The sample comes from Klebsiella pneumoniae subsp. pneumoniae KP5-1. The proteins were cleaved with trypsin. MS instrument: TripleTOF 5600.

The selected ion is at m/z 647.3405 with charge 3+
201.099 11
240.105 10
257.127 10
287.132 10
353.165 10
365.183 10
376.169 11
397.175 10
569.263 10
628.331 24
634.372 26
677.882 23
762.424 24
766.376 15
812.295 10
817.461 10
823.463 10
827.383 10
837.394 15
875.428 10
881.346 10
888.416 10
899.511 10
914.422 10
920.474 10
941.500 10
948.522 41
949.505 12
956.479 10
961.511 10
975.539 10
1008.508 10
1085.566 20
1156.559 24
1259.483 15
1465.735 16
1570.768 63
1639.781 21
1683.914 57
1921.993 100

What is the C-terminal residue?
R (arginine).

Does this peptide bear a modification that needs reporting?
No, none to report.

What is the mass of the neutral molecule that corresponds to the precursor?
The m/z less the proton mass (1.00728), all multiplied by 3, is 1939.000 Da.

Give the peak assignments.
240.105: b2-NH3; 257.127: b2; 569.263: b5-NH3; 628.331: y10²⁺; 634.372: y5; 677.882: y11²⁺; 762.424: y6; 948.522: y7; 1085.566: y8; 1156.559: y9; 1465.735: y12-H2O; 1570.768: y13; 1683.914: y14

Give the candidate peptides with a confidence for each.
QQLSEVVAHWQAFLQR
P(correct): 99%

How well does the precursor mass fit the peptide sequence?
The expected m/z is 647.3428, making the error -3.5 ppm.

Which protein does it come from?
Low specificity L-threonine aldolase (ltaE, A0A377XQ58), residues 512 to 527; the same sequence is also encoded elsewhere (other genes: 5).